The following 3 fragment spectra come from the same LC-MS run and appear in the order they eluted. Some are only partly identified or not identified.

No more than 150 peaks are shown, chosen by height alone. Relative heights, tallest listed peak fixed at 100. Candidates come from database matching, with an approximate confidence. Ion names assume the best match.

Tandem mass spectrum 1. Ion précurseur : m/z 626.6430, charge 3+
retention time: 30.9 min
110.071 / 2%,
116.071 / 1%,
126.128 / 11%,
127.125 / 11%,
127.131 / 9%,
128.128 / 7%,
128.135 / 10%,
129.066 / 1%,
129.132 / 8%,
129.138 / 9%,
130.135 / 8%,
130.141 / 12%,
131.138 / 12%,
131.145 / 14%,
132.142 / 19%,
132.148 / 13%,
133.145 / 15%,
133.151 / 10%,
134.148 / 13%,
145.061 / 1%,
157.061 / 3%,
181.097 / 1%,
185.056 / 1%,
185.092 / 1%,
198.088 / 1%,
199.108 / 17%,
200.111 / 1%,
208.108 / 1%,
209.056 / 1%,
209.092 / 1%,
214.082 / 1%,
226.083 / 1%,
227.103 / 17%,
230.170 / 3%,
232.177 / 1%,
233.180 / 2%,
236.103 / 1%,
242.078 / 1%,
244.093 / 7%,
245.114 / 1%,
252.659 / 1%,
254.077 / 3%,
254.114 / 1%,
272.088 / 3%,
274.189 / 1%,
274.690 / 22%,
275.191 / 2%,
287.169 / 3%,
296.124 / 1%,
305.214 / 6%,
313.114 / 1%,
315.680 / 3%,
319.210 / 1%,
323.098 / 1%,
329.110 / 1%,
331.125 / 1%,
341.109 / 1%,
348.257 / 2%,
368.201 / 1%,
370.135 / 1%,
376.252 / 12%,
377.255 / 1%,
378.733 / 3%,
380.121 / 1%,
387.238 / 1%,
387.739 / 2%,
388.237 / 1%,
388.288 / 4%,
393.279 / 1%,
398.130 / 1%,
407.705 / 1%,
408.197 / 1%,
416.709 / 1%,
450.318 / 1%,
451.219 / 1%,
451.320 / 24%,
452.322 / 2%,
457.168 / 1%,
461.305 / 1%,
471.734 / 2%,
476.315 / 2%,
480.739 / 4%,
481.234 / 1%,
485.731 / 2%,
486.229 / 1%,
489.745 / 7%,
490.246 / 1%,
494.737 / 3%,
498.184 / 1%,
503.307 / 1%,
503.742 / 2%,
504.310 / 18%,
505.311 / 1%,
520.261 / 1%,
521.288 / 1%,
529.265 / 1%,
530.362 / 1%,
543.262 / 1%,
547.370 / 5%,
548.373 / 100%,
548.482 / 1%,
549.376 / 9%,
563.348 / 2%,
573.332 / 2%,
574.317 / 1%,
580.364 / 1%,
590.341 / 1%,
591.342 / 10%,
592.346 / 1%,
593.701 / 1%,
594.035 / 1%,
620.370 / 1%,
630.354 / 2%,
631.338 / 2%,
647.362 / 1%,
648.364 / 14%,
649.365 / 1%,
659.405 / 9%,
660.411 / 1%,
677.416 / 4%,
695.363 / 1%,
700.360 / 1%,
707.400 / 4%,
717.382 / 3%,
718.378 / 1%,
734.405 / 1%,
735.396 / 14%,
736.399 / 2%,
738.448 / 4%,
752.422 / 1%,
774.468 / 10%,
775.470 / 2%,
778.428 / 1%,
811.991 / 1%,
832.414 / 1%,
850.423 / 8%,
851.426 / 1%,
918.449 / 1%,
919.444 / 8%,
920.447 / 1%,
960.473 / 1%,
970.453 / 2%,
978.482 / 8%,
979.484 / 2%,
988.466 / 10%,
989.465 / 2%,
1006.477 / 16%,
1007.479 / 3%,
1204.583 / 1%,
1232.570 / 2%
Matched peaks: y1+ +K(+304.21) 451.320 | y2+ +P 548.373 | y2++ 274.690 | y3+ +E 677.416 | y4+ +P 774.468 | y4++ 387.739 | b1+ +(+304.21)-A 376.252 | b2+ +Q 504.310 | b3+ +S 591.342 | b4+ +G 648.364 | b5+ +S 735.396 | b6+ +D 850.423 | y2-H2O+ 530.362 | y3-H2O+ 659.405 | y4-H2O++ 378.733 | b3-H2O+ 573.332 | b3-NH3+ 574.317 | b4-H2O+ 630.354 | b4-NH3+ 631.338 | b5-H2O+ 717.382 | b6-H2O+ 832.414 | b7-H3PO4+ 919.444 | b8-H3PO4+ 1006.477 | b10-H3PO4+ 1232.570 | a1+ 348.257 | a2+ 476.315 | a3+ 563.348 | a4+ 620.370 | a5+ 707.400 | internal SG 145.061 | internal SP 185.092 | internal PE-CO 199.108 | internal PE-H2O 209.092 | internal PE 227.103 | cleaved tag 305.214 | reporter ion 126.128 | reporter ion 127.125 | reporter ion 127.131 | reporter ion 128.128 | reporter ion 128.135 | reporter ion 129.132 | reporter ion 129.138 | reporter ion 130.135 | reporter ion 130.141 | reporter ion 131.138 | reporter ion 131.145 | reporter ion 132.142 | reporter ion 132.148 | reporter ion 133.145 | reporter ion 133.151 | reporter ion 134.148 | internal PE-CO 13C 200.111 | y2++ 13C 275.191 | b1+ 13C 377.255 | y4++ 13C 388.237 | y1+ 13C 452.322 | b2+ 13C 505.311 | y2+ 13C 549.376 | b3+ 13C 592.346 | b4+ 13C 649.365 | y3-H2O+ 13C 660.411 | b5+ 13C 736.399 | y4+ 13C 775.470 | b6+ 13C 851.426 | b7-H3PO4+ 13C 920.447 | b8-H3PO4+ 13C 1007.479
Rank 1: (+304.21)-AQSGSDS(+79.97)SPEPK(+304.21) (60%); else (+304.21)-AQSGSDSS(+79.97)PEPK(+304.21) (40%)
Same sequence; the site is what is uncertain.

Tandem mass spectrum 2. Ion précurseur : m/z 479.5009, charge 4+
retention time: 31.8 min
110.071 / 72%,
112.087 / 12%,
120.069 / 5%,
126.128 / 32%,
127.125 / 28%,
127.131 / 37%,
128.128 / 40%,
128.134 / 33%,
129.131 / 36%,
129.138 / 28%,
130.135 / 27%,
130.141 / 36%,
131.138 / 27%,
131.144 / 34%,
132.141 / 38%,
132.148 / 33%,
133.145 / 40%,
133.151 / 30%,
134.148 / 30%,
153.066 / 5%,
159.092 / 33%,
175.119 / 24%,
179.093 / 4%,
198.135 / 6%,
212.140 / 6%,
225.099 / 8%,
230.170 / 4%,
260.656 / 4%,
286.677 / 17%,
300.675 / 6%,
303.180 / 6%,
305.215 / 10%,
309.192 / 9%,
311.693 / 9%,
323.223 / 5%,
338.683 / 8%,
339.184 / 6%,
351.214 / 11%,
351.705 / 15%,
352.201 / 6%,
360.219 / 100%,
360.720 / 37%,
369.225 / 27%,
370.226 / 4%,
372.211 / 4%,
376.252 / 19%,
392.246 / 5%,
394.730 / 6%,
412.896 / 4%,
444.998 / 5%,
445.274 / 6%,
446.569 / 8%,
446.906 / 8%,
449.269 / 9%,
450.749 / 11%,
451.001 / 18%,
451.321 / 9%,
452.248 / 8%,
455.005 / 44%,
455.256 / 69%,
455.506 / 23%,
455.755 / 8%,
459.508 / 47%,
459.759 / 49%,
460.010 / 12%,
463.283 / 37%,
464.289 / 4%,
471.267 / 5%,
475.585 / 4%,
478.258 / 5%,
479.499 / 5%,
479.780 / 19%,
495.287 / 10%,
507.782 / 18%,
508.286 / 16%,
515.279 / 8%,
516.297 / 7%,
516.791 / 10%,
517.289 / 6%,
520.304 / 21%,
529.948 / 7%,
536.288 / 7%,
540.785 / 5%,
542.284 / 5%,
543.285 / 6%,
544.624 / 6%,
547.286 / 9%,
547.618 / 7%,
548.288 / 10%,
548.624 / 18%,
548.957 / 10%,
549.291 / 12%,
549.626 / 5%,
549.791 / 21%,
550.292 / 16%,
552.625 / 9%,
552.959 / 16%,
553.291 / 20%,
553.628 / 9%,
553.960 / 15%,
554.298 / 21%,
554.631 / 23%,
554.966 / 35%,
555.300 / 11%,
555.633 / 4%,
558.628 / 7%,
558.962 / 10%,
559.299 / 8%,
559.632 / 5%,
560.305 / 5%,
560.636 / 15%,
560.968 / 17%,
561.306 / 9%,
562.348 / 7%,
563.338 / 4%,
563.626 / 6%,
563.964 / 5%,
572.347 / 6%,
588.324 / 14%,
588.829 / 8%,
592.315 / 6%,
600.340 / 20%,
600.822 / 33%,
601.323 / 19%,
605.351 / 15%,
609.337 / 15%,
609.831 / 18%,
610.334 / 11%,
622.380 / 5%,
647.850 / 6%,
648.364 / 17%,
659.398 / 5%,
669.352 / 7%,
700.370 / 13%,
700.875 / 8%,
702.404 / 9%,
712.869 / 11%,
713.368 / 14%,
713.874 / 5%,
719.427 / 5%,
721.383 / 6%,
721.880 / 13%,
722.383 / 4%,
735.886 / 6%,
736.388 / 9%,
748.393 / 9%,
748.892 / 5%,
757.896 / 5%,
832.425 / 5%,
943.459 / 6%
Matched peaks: y1+ +R 175.119 | y3+ +PP 369.225 | y5+ +PR 622.380 | y5++ 311.693 | y6+ +P 719.427 | y6++ 360.219 | b1+ +(+304.21)-A 376.252 | b2+ +S 463.283 | b3+ +H 600.340 | b3++ 300.675 | b6++ +WSR 515.279 | y3-H2O+ 351.214 | y3-NH3+ 352.201 | y5-NH3+ 605.351 | y5-NH3++ 303.180 | y6-NH3+ 702.404 | y6-NH3++ 351.705 | y7-H3PO4++ 394.730 | y9-H3PO4++ 516.297 | y10-H3PO4++ 609.337 | y12-H3PO4++ 721.383 | b2-H2O+ 445.274 | b7-H3PO4++ 549.791 | a3+ 572.347 | prec-H3PO4++++ 455.005 | prec++++ 479.499 | imm H 110.071 | imm R-NH3 112.087 | imm W 159.092 | cleaved tag 305.215 | reporter ion 126.128 | reporter ion 127.125 | reporter ion 127.131 | reporter ion 128.128 | reporter ion 128.134 | reporter ion 129.131 | reporter ion 129.138 | reporter ion 130.135 | reporter ion 130.141 | reporter ion 131.138 | reporter ion 131.144 | reporter ion 132.141 | reporter ion 132.148 | reporter ion 133.145 | reporter ion 133.151 | reporter ion 134.148 | y6++ 13C 360.720 | y3+ 13C 370.226 | prec-H3PO4++++ 13C 455.256 | prec-H3PO4++++ 13C2 455.506 | prec-H3PO4++++ 13C3 455.755 | b2+ 13C 464.289 | b7-H3PO4++ 13C 550.292
Rank 1: (+304.21)-ASHWSRS(+79.97)PPRPPR (99%)

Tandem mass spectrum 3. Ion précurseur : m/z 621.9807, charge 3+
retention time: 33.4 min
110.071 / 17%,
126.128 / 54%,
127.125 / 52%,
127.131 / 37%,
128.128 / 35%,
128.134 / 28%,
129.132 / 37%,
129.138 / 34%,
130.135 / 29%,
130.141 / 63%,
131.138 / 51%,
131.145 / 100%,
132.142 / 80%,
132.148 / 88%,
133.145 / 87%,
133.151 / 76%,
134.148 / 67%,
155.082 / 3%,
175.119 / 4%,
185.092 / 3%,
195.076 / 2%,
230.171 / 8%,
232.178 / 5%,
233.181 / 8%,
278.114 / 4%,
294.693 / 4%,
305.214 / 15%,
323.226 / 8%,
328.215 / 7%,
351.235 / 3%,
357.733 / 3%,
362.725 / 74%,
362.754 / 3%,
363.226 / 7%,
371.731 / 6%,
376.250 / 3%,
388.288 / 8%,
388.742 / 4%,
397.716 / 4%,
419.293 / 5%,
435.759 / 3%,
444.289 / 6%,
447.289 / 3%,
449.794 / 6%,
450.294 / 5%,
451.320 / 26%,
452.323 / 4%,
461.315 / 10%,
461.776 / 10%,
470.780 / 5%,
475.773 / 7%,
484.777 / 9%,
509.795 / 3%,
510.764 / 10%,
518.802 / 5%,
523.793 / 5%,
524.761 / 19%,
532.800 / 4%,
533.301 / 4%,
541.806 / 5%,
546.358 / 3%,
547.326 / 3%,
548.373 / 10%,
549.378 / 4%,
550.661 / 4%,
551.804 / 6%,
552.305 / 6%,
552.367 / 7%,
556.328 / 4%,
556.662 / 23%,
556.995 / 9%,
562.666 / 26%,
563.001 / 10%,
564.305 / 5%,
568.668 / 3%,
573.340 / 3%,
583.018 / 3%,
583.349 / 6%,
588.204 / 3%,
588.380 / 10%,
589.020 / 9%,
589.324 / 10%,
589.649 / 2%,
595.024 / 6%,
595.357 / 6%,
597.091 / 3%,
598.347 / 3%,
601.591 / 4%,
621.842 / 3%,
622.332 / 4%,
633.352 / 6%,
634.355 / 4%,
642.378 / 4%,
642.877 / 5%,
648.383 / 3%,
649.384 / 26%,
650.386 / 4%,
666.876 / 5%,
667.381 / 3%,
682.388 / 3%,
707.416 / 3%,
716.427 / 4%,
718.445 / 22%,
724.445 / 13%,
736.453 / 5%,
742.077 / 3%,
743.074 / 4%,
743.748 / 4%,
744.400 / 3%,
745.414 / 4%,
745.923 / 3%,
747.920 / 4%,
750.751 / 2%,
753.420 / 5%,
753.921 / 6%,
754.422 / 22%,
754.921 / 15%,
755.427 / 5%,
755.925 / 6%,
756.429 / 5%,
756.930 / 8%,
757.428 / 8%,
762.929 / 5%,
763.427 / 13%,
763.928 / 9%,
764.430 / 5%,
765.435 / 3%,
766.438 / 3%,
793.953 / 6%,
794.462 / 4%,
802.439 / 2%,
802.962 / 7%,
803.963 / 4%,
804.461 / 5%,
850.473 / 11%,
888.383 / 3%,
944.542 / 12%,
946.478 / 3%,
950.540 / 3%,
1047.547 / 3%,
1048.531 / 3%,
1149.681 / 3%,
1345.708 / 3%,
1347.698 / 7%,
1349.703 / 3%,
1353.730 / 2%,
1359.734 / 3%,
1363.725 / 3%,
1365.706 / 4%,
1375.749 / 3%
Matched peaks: y1+ +K(+304.21) 451.320 | y2+ +T 552.367 | b1+ +(+304.21)-R 461.315 | b3++ +PP 328.215 | b6++ +S(+79.97)PE 524.761 | y4-H3PO4+ 718.445 | y6-H3PO4+ 944.542 | b4-H3PO4+ 724.445 | b4-H3PO4++ 362.725 | b6-H3PO4+ 950.540 | b6-H3PO4++ 475.773 | prec-H3PO4+++ 589.324 | internal PPS(+79.97)PE 588.204 | cleaved tag 305.214 | reporter ion 126.128 | reporter ion 127.125 | reporter ion 127.131 | reporter ion 128.128 | reporter ion 128.134 | reporter ion 129.132 | reporter ion 129.138 | reporter ion 130.135 | reporter ion 130.141 | reporter ion 131.138 | reporter ion 131.145 | reporter ion 132.142 | reporter ion 132.148 | reporter ion 133.145 | reporter ion 133.151 | reporter ion 134.148 | b4-H3PO4++ 13C 363.226 | y1+ 13C 452.323
Rank 1: (+304.21)-RPPS(+79.97)PEPS(+79.97)TK(+304.21) (95%)

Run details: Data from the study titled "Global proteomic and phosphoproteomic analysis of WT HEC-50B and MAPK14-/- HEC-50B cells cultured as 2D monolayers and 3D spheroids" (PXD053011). Origin (species): Homo sapiens. Sample conditions: strain: HEC-50B; material: cells; time: 12 days culture; extract: phosphopeptides (Fe-NTA enrichment); mixed conditions: wild type and MAPK14 knockout, 2D monolayer and 3D spheroid; fraction: 2. The digest was prepared with trypsin. Spectra were recorded on Orbitrap Exploris 480 using HCD fragmentation.